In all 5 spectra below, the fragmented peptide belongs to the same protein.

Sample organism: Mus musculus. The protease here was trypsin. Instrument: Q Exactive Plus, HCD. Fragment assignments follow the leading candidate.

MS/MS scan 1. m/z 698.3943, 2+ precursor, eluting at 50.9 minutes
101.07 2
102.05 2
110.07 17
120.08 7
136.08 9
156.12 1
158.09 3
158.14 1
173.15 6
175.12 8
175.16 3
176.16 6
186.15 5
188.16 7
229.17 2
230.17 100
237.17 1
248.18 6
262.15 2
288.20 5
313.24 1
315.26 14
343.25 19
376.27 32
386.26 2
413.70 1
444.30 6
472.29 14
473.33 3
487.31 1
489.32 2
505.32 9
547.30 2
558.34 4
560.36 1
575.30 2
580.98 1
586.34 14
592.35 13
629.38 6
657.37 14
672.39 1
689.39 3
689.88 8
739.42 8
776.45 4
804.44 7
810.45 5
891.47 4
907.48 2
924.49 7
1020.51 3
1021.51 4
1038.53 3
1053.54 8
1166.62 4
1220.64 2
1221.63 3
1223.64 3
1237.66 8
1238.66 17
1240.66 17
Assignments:
* 376.27 = y1 +K(tmt)
* 505.32 = y2 +E
* 592.35 = y3 +S
* 739.42 = y4 +F
* 810.45 = y5 +A
* 924.49 = y6 +N
* 1053.54 = y7 +E
* 343.25 = b1 +(tmt)-L
* 472.29 = b2 +E
* 586.34 = b3 +N
* 657.37 = b4 +A
* 804.44 = b5 +F
* 891.47 = b6 +S
* 1020.51 = b7 +E
* 487.31 = y2-H2O
* 907.48 = y6-NH3
* 315.26 = a1
* 444.30 = a2
* 558.34 = a3
* 629.38 = a4
* 776.45 = a5
* 689.39 = precursor-H2O++
* 689.88 = precursor-NH3++
* 102.05 = immonium E
* 120.08 = immonium F
* 230.17 = intact tag
Candidates, best first: {"(tmt)-LENAFSEK(tmt)": "99%"}

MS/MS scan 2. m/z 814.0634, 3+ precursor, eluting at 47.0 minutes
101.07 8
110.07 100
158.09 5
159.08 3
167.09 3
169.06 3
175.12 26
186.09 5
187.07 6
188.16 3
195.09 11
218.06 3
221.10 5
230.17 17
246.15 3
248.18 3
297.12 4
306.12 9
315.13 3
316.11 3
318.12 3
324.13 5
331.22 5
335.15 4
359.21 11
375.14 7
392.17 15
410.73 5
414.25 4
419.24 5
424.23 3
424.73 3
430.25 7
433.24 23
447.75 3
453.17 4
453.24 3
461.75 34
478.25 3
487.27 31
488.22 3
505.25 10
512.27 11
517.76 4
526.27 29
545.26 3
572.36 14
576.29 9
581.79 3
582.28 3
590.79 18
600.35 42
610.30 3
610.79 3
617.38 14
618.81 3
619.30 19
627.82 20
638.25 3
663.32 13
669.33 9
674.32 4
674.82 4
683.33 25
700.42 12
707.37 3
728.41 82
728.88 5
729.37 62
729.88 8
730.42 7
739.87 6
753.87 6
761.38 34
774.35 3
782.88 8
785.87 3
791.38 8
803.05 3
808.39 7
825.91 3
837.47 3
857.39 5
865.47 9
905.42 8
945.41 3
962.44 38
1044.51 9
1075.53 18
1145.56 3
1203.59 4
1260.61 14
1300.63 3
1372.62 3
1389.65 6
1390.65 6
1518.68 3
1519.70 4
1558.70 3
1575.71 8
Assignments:
* 175.12 = y1 +R
* 335.15 = y2 +C(cam)
* 392.17 = y3 +G
* 505.25 = y4 +L
* 576.29 = y5 +A
* 663.32 = y6 +S
* 791.38 = y7 +Q
* 905.42 = y8 +N
* 962.44 = y9 +G
* 1075.53 = y10 +L
* 1203.59 = y11 +Q
* 1260.61 = y12 +G
* 1389.65 = y13 +E
* 1518.68 = y14 +E
* 1575.71 = y15 +G
* 359.21 = b1 +(tmt)-E
* 430.25 = b2 +A
* 487.27 = b3 +G
* 600.35 = b4 +L
* 728.41 = b5 +Q
* 865.47 = b6 +H
* 433.24 = b6++
* 461.75 = b7++ +G
* 526.27 = b8++ +E
* 590.79 = b9++ +E
* 619.30 = b10++ +G
* 683.33 = b11++ +Q
* 739.87 = b12++ +L
* 158.09 = y1-NH3
* 318.12 = y2-NH3
* 375.14 = y3-NH3
* 488.22 = y4-NH3
* 774.35 = y7-NH3
* 945.41 = y9-NH3
* 1372.62 = y13-NH3
* 1558.70 = y15-NH3
* 424.23 = b6-H2O++
* 424.73 = b6-NH3++
* 453.24 = b7-NH3++
* 517.76 = b8-NH3++
* 581.79 = b9-H2O++
* 582.28 = b9-NH3++
* 610.30 = b10-H2O++
* 610.79 = b10-NH3++
* 674.32 = b11-H2O++
* 674.82 = b11-NH3++
* 1044.51 = b19-H2O++
* 331.22 = a1
* 572.36 = a4
* 700.42 = a5
* 837.47 = a6
* 808.39 = precursor-NH3+++
* 159.08 = internal SA
* 167.09 = internal HG-CO
* 169.06 = internal GE-H2O
* 186.09 = internal GQ
* 187.07 = internal GE
* 195.09 = internal HG
* 218.06 = internal GC(cam)
* 297.12 = internal EGQ-H2O
* 306.12 = internal HGE-H2O
* 315.13 = internal EGQ
* 316.11 = internal GEE
* 324.13 = internal HGE
* 453.17 = internal HGEE
* 101.07 = immonium Q
* 110.07 = immonium H
* 230.17 = intact tag
* 1390.65 = y13 13C
Candidates, best first: {"(tmt)-EAGLQHGEEGQLGNQSALGC(cam)R": "99%"}

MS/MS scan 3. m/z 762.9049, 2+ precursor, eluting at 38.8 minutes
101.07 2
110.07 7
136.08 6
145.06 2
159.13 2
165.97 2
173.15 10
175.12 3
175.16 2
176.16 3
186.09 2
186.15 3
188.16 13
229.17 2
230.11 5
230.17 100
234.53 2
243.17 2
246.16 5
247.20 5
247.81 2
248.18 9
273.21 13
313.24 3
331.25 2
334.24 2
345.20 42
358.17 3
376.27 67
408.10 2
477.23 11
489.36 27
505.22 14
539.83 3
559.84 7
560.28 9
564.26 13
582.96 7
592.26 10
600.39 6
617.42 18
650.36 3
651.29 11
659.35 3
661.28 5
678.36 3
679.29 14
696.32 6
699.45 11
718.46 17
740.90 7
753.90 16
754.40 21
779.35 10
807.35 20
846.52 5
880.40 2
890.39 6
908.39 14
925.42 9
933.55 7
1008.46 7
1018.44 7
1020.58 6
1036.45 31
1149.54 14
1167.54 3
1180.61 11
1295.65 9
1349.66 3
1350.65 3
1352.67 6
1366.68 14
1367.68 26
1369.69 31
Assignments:
* 376.27 = y1 +K(tmt)
* 489.36 = y2 +I
* 617.42 = y3 +Q
* 718.46 = y4 +T
* 846.52 = y5 +Q
* 933.55 = y6 +S
* 1020.58 = y7 +S
* 1180.61 = y8 +C(cam)
* 345.20 = b1 +(tmt)-D
* 505.22 = b2 +C(cam)
* 592.26 = b3 +S
* 679.29 = b4 +S
* 807.35 = b5 +Q
* 908.39 = b6 +T
* 1036.45 = b7 +Q
* 1149.54 = b8 +I
* 600.39 = y3-NH3
* 661.28 = b4-H2O
* 890.39 = b6-H2O
* 1018.44 = b7-H2O
* 477.23 = a2
* 564.26 = a3
* 651.29 = a4
* 880.40 = a6
* 1008.46 = a7
* 753.90 = precursor-H2O++
* 754.40 = precursor-NH3++
* 230.11 = internal QT
* 358.17 = internal QTQ
* 101.07 = immonium Q
* 230.17 = intact tag
Candidates, best first: {"(tmt)-DC(cam)SSQTQIK(tmt)": "99%"}

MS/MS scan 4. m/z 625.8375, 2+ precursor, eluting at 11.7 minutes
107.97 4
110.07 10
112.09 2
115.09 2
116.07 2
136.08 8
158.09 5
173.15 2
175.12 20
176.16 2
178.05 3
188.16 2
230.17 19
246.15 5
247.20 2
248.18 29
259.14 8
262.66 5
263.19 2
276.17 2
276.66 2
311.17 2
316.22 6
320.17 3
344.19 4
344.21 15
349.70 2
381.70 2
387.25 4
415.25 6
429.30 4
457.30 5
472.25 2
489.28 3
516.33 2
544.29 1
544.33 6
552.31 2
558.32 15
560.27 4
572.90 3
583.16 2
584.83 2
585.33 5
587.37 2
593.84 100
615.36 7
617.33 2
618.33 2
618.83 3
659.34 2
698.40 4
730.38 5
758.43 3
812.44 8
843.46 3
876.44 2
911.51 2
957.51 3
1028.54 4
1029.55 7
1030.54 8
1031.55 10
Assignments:
* 175.12 = y1 +R
* 276.17 = y2 +T
* 489.28 = y4 +NV
* 344.21 = b1 +(tmt)-N
* 457.30 = b2 +L
* 544.33 = b3 +S
* 615.36 = b4 +A
* 876.44 = b6 +M(ox)N
* 158.09 = y1-NH3
* 259.14 = y2-NH3
* 472.25 = y4-NH3
* 730.38 = y7-CH4SO
* 843.46 = y8-CH4SO
* 698.40 = b5-CH4SO
* 812.44 = b6-CH4SO
* 911.51 = b7-CH4SO
* 957.51 = b7-H2O
* 316.22 = a1
* 429.30 = a2
* 516.33 = a3
* 587.37 = a4
* 593.84 = precursor-CH4SO++
* 112.09 = immonium R-NH3
* 230.17 = intact tag
Candidates, best first: {"(tmt)-NLSAM(ox)NVTR": "99%"}

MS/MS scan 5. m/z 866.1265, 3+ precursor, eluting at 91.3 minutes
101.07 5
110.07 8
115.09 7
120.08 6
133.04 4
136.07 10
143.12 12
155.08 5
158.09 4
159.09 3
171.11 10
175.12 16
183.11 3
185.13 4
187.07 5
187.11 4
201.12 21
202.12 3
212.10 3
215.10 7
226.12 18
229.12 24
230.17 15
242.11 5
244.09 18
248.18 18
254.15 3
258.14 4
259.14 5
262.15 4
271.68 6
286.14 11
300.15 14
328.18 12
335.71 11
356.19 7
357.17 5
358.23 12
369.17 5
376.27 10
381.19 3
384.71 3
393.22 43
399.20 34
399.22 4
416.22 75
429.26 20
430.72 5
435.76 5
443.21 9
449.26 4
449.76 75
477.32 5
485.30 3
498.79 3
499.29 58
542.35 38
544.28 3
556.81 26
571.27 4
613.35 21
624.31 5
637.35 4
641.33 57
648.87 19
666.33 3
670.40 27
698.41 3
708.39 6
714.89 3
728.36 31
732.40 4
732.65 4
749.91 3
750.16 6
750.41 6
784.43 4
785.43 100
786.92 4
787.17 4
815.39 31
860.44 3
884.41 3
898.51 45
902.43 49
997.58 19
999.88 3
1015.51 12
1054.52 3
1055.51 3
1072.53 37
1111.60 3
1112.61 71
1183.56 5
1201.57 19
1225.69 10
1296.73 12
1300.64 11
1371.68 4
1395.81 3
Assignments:
* 175.12 = y1 +R
* 262.15 = y2 +S
* 416.22 = y4 +PG
* 544.28 = y5 +Q
* 641.33 = y6 +P
* 728.36 = y7 +S
* 815.39 = y8 +S
* 902.43 = y9 +S
* 1015.51 = y10 +L
* 1072.53 = y11 +G
* 1201.57 = y12 +E
* 1300.64 = y13 +V
* 1371.68 = y14 +A
* 358.23 = b1 +(tmt)-Q
* 429.26 = b2 +A
* 542.35 = b3 +L
* 670.40 = b4 +Q
* 785.43 = b5 +D
* 898.51 = b6 +L
* 997.58 = b7 +V
* 1112.61 = b8 +D
* 1225.69 = b9 +L
* 1296.73 = b10 +A
* 1395.81 = b11 +V
* 158.09 = y1-NH3
* 399.20 = y4-NH3
* 624.31 = y6-NH3
* 884.41 = y9-H2O
* 1054.52 = y11-H2O
* 1055.51 = y11-NH3
* 1183.56 = y12-H2O
* 860.44 = precursor-NH3+++
* 143.12 = internal AV-CO
* 155.08 = internal PG
* 171.11 = internal AV
* 183.11 = internal LS-H2O
* 185.13 = internal AL
* 187.07 = internal EG
* 187.11 = internal VD-CO
* 201.12 = internal LS
* 215.10 = internal VD
* 226.12 = internal PQ
* 229.12 = internal DL
* 242.11 = internal PGS
* 244.09 = internal QD
* 258.14 = internal GLS
* 286.14 = internal VEG
* 300.15 = internal DLA
* 328.18 = internal DLV
* 357.17 = internal LQD
* 399.22 = internal VDLA
* 443.21 = internal DLVD
* 101.07 = immonium Q
* 230.17 = intact tag
Candidates, best first: {"(tmt)-QALQDLVDLAVEGLSSSPQPGSR": "99%"}

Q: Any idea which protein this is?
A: Structure-specific endonuclease subunit SLX4 (Slx4, Q6P1D7).